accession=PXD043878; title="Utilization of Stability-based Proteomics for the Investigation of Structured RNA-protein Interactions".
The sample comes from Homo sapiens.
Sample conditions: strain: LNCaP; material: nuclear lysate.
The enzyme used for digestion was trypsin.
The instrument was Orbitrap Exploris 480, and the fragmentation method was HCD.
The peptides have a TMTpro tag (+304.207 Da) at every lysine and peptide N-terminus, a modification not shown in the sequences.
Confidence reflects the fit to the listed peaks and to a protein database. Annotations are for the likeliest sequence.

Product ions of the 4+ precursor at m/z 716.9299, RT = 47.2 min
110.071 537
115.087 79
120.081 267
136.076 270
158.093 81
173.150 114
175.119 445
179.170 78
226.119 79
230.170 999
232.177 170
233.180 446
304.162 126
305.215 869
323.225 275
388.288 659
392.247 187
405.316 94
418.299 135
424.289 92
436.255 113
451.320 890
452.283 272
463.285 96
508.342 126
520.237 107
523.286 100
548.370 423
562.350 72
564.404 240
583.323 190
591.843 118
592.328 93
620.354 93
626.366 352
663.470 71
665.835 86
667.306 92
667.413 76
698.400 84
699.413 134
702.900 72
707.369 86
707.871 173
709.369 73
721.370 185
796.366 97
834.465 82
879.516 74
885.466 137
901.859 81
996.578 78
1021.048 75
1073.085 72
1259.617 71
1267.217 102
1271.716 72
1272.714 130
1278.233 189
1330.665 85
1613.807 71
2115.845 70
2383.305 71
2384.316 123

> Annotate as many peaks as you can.
whole tag (305.215), b(1) (392.247), y(1) (451.320), b(2) (463.285), y(2) (564.404), b(3) (592.328), y(3) (663.470), b(7) 2+ (698.400), b(4) (721.370), b(10) 2+ (885.466)

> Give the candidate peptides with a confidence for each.
1) SAEELKEMQDKVIK - very strong